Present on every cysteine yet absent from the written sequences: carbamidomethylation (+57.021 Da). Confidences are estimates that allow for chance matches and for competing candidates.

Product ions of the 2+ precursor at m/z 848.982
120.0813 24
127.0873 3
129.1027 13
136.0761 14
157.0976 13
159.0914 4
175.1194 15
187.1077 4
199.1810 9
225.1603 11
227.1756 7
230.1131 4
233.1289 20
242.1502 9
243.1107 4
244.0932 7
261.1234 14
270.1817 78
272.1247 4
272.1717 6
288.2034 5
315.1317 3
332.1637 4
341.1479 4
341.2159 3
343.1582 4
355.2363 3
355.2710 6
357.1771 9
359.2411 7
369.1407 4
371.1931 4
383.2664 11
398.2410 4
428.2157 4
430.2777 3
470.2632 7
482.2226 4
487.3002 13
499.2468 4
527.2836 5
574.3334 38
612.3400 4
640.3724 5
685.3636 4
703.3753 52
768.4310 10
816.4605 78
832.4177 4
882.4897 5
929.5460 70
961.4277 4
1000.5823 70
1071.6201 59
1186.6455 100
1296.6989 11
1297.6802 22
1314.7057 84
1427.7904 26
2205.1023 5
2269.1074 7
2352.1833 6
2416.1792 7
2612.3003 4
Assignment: GVLLQDAALLESGAAIR
Certainty: near certain
Competing matches: none close
Molecular formula: C74H129N21O24
Explained intensity: 81%
Bond coverage: 15 of 16
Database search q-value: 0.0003
Precursor neutral mass: 1695.949 Da
Peak annotations: {"129.1027": "a2", "157.0976": "b2", "175.1194": "y1", "199.1810": "internal LL-CO", "227.1756": "internal LL", "242.1502": "internal LQ", "244.0932": "internal QD", "270.1817": "b3", "288.2034": "y2", "315.1317": "internal QDA", "355.2363": "internal LLQ", "355.2710": "a4", "357.1771": "internal LQD", "359.2411": "y3", "371.1931": "internal DAAL", "383.2664": "b4", "428.2157": "internal LQDA", "430.2777": "y4", "470.2632": "internal LLQD", "487.3002": "y5", "574.3334": "y6", "685.3636": "y7-H2O", "703.3753": "y7", "768.4310": "b8", "816.4605": "y8", "929.5460": "y9", "1000.5823": "y10", "1071.6201": "y11", "1186.6455": "y12", "1296.6989": "y13-H2O", "1297.6802": "y13-NH3", "1314.7057": "y13", "1427.7904": "y14"}

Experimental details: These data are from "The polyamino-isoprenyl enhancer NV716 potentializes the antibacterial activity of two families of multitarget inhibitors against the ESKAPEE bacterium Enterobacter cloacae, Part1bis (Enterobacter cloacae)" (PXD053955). Sampled organism(s): Enterobacter cloacae. Sample conditions: strain: ATCC 23355; material: cell lysate; extract: streptavidin enrichment of click-labelled proteins. Enzyme: trypsin. These spectra were measured on Q Exactive Plus. Where isotope peaks gave a fragment's charge, it was converted to its singly charged m/z.